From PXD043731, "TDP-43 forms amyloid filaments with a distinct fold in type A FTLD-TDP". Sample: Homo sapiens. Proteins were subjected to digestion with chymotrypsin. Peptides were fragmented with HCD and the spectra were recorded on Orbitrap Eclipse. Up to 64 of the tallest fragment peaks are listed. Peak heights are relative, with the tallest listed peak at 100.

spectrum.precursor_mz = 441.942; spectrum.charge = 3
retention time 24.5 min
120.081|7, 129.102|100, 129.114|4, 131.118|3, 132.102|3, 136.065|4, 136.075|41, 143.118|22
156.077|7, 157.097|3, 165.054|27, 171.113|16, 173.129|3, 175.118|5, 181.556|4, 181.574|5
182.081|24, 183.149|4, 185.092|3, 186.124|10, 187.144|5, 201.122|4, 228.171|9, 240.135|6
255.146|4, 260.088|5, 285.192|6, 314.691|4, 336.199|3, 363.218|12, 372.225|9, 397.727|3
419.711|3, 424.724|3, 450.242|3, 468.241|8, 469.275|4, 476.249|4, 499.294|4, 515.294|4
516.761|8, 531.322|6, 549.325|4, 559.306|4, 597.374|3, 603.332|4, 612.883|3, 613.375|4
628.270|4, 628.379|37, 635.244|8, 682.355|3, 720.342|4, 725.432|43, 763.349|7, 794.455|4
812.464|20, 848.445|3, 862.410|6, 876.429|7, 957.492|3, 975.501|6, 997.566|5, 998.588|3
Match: VKVGKSPPVRGSL
Probability: 0.99
Also possible: none
Modifications: none | Chemical formula: C59H106N18O16 | From protein: Versican core protein (VCAN, P13611) | Location: 24-36 | Observed mass: 1322.804 Da | Termini: one end was not made by the enzyme | Order not fixed by the main ion series: G4-K5, V9-S12
Annotation:
120.081|7 "n/a", 129.102|100 "n/a", 129.114|4 "immonium R", 131.118|3 "n/a", 132.102|3 "y1", 136.065|4 "n/a", 136.075|41 "n/a", 143.118|22 "n/a"
156.077|7 "n/a", 157.097|3 "n/a", 165.054|27 "n/a", 171.113|16 "n/a", 173.129|3 "n/a", 175.118|5 "n/a", 181.556|4 "n/a", 181.574|5 "n/a"
182.081|24 "n/a", 183.149|4 "n/a", 185.092|3 "n/a", 186.124|10 "n/a", 187.144|5 "n/a", 201.122|4 "y2-H2O", 228.171|9 "b2", 240.135|6 "n/a"
255.146|4 "n/a", 260.088|5 "n/a", 285.192|6 "internal KVG", 314.691|4 "y6++", 336.199|3 "n/a", 363.218|12 "y7++", 372.225|9 "internal VGKS", 397.727|3 "y8-H2O++"
419.711|3 "n/a", 424.724|3 "n/a", 450.242|3 "n/a", 468.241|8 "n/a", 469.275|4 "n/a", 476.249|4 "n/a", 499.294|4 "y10++", 515.294|4 "n/a"
516.761|8 "n/a", 531.322|6 "y5", 549.325|4 "n/a", 559.306|4 "n/a", 597.374|3 "n/a", 603.332|4 "n/a", 612.883|3 "y12++", 613.375|4 "n/a"
628.270|4 "n/a", 628.379|37 "y6", 635.244|8 "n/a", 682.355|3 "n/a", 720.342|4 "n/a", 725.432|43 "y7", 763.349|7 "n/a", 794.455|4 "y8-H2O"
812.464|20 "y8", 848.445|3 "n/a", 862.410|6 "n/a", 876.429|7 "n/a", 957.492|3 "n/a", 975.501|6 "n/a", 997.566|5 "n/a", 998.588|3 "n/a"